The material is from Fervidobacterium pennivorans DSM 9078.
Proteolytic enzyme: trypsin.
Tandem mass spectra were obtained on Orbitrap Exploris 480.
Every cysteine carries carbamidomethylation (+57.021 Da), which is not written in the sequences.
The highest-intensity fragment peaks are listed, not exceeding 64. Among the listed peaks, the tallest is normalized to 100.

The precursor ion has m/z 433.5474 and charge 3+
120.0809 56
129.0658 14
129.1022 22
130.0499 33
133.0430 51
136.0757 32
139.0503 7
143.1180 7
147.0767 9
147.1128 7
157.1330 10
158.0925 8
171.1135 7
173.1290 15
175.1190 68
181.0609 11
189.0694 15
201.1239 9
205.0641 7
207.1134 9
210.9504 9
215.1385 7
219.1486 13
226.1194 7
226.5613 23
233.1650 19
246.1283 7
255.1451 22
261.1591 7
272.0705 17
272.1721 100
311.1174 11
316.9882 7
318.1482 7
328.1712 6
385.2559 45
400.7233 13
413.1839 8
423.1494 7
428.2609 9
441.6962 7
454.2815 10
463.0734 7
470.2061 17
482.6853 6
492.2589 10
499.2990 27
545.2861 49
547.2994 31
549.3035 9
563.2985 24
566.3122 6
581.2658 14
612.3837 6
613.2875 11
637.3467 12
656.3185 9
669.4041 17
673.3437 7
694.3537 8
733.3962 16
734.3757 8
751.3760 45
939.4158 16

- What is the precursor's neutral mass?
  It is 1297.620 Da, since (m/z − 1.00728) × 3 gives that value.

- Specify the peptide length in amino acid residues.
  Residues: 11.

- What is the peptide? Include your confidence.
  IFVGGPDHWDR
Estimated confidence: 99%

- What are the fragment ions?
  175.1190  y(1)
120.0809  imm. F
233.1650  a(2)
470.2061  y(8)^2
939.4158  y(8)
613.2875  y(4)
158.0925  y(1)-17
413.1839  y(6)^2
441.6962  y(7)^2
261.1591  b(2)

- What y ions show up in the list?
  y1, y4, y6, y7 and y8.